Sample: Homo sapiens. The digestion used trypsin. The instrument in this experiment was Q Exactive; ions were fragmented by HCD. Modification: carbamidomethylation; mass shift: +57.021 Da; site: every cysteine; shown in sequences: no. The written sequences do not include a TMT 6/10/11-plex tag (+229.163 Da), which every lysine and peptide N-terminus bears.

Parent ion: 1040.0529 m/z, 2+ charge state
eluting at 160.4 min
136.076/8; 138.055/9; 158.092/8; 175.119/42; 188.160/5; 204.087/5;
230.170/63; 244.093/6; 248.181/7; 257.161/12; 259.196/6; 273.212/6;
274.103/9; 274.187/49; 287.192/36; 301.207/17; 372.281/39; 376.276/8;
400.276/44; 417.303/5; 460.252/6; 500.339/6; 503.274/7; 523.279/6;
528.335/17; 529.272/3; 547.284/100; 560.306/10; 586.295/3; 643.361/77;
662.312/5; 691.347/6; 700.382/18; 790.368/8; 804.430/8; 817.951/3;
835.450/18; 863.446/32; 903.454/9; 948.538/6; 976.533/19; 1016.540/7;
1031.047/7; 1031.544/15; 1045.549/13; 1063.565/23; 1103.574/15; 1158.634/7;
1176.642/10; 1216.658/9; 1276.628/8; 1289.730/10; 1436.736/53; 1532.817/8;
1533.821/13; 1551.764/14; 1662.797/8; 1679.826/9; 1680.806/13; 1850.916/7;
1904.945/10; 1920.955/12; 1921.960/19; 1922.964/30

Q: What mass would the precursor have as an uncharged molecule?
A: Neutral mass: 2078.091 Da; formula: (m/z − 1.00728) × 2.

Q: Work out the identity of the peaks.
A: [(175.119, "y1"), (274.187, "y2"), (460.252, "y4"), (547.284, "y5"), (662.312, "y6"), (790.368, "y7"), (903.454, "y8"), (1016.540, "y9"), (1103.574, "y10"), (1216.658, "y11"), (1436.736, "y13"), (1551.764, "y14"), (1679.826, "y15"), (287.192, "b1"), (400.276, "b2"), (528.335, "b3"), (643.361, "b4"), (700.382, "b5"), (863.446, "b6"), (976.533, "b7"), (1063.565, "b8"), (1176.642, "b9"), (1289.730, "b10"), (1532.817, "b12"), (158.092, "y1-NH3"), (257.161, "y2-NH3"), (529.272, "y5-H2O"), (1662.797, "y15-NH3"), (1045.549, "b8-H2O"), (1158.634, "b9-H2O"), (259.196, "a1"), (372.281, "a2"), (500.339, "a3"), (835.450, "a6"), (948.538, "a7"), (1031.047, "parent-H2O^2"), (1031.544, "parent-NH3^2"), (244.093, "internal-QD"), (274.103, "internal-SGE"), (136.076, "imm. Y"), (230.170, "tag ion"), (1533.821, "b12 iso1")]

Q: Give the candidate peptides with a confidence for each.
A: GIQDGYLSLLQDSGEVR (confidence 99%)

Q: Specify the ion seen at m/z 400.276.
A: That's b2 at m/z 400.276, in other words the first 2 residues (GI), charge 1+.

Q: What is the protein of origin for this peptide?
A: Eukaryotic translation initiation factor 5A-1 (EIF5A, P63241), residues 93 to 109.